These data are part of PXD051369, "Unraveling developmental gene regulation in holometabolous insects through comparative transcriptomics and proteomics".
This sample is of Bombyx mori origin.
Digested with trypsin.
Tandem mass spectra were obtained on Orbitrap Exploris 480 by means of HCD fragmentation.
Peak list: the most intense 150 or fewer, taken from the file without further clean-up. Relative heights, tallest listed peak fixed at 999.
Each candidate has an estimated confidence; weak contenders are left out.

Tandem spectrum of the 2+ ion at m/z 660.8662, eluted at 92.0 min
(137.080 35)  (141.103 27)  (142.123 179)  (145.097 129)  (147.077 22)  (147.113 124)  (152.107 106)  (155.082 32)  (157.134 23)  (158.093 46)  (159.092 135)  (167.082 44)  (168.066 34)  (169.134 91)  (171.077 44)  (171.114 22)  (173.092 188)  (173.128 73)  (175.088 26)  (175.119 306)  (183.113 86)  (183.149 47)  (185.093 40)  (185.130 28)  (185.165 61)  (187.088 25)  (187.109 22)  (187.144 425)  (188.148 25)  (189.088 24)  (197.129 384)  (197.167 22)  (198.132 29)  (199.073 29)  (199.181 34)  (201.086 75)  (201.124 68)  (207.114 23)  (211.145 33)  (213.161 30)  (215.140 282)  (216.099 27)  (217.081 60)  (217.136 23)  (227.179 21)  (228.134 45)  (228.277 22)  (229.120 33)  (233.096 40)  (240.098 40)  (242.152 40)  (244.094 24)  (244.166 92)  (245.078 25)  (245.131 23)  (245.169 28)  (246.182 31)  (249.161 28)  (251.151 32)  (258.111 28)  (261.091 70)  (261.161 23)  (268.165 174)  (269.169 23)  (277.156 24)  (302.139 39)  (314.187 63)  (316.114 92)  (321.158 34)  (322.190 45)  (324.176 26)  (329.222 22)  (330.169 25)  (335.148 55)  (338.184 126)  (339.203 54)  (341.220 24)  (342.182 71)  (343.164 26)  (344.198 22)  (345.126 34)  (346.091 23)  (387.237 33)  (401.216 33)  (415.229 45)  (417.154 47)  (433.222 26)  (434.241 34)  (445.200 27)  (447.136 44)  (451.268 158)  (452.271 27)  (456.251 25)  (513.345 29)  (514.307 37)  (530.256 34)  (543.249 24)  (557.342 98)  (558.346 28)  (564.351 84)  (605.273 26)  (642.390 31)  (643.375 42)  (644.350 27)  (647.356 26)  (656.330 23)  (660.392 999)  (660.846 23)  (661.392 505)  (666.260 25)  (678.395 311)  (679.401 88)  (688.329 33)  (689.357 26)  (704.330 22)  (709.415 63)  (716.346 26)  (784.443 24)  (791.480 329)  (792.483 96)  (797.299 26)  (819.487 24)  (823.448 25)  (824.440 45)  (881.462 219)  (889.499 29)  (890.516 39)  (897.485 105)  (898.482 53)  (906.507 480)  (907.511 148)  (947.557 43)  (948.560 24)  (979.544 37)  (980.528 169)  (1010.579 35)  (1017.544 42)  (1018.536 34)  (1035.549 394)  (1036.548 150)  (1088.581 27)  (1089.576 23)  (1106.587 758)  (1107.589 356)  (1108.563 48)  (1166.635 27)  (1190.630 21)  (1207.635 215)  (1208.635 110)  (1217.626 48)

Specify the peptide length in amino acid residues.
11 amino acid residues.

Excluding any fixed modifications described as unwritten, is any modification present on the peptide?
Negative.

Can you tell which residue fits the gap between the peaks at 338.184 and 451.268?
The step is 113.084; leucine or isoleucine (L/I) has residue mass 113.084 and matches it.

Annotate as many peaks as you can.
m/z 175.12: y1
m/z 338.18: y2
m/z 451.27: y3
m/z 564.35: y4
m/z 678.40: y5
m/z 791.48: y6
m/z 906.51: y7
m/z 1035.55: y8
m/z 1106.59: y9
m/z 1207.64: y10
m/z 215.14: b2
m/z 158.09: y1-17
m/z 321.16: y2-17
m/z 434.24: y3-17
m/z 1017.54: y8-18
m/z 1088.58: y9-18
m/z 197.13: b2-18
m/z 268.17: b3-18
m/z 187.14: a2
m/z 145.10: internal TA-28
m/z 155.08: internal TA-18
m/z 173.09: internal TA
m/z 201.09: internal AE
m/z 201.12: internal DI-28
m/z 217.08: internal ED-28
m/z 228.13: internal IN
m/z 229.12: internal DI
m/z 245.08: internal ED
m/z 249.16: internal LY-28
m/z 277.16: internal LY
m/z 316.11: internal AED
m/z 341.22: internal INI
m/z 343.16: internal DIN
m/z 188.15: a2 M+1
m/z 198.13: b2-18 M+1
m/z 269.17: b3-18 M+1
m/z 452.27: y3 M+1
m/z 679.40: y5 M+1
m/z 792.48: y6 M+1
m/z 907.51: y7 M+1
m/z 1036.55: y8 M+1
m/z 1089.58: y9-18 M+1
m/z 1107.59: y9 M+1
m/z 1208.64: y10 M+1

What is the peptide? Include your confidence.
{"LTAEDINILYR": 0.90}